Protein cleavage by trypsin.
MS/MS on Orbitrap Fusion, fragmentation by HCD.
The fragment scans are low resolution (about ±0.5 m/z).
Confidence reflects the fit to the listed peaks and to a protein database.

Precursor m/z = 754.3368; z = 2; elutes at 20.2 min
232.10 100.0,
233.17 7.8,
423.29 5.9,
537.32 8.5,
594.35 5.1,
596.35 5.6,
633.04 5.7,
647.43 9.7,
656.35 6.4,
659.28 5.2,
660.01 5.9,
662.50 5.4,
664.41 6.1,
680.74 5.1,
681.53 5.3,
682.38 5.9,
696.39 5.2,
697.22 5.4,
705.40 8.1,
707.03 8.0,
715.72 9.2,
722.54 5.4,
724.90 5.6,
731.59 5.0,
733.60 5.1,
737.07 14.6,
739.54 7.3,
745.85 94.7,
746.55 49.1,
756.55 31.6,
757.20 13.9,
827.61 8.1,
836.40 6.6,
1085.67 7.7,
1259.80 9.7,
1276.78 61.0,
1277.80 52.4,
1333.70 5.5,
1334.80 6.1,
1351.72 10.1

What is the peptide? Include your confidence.
REHGNSPGYYDGR (99%)

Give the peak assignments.
232.10 → y2
423.29 → b3
594.35 → b5
656.35 → y5-NH3
664.41 → b6-NH3
681.53 → b6
827.61 → y7
1085.67 → y10
1259.80 → b11-NH3
1276.78 → b11
1277.80 → b11 13C
1334.80 → y12-NH3
1351.72 → y12

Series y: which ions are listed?
y2, y7, y10 and y12.